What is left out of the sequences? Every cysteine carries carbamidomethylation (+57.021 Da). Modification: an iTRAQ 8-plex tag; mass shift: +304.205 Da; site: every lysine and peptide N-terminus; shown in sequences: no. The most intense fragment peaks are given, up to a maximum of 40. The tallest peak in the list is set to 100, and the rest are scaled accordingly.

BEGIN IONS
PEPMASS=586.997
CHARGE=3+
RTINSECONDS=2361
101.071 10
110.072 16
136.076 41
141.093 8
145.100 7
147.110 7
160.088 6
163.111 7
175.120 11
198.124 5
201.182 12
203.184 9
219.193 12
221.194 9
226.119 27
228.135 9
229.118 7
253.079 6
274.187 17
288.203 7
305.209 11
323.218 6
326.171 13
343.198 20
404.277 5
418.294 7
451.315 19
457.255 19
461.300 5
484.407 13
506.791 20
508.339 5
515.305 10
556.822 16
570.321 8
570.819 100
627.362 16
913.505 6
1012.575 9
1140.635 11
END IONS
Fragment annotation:
ion	m/z
b7++	570.82
immonium Y	136.08
PQ internal	226.12
y3	343.20
b6++	506.79
b5++	457.26
b8++	627.36
y3-NH3	326.17
b7	1140.64
immonium Q	101.07
b6	1012.58
y2-H2O	228.14
y2-NH3	229.12
b5	913.51
PQ-CO internal	198.12
Best match: REPPEVQIYPQV
Estimated confidence: likely
Other possibilities: nothing close
Observed mass: 1757.969 Da

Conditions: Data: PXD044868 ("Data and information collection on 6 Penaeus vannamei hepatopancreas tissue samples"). The sample under study is from Penaeus vannamei. Recorded for this sample: material: hepatopancreas; treatment: white spot syndrome virus infection; time: 12 h post infection. Peptides were produced with trypsin as the protease. Measurements were performed with Q Exactive HF as the instrument.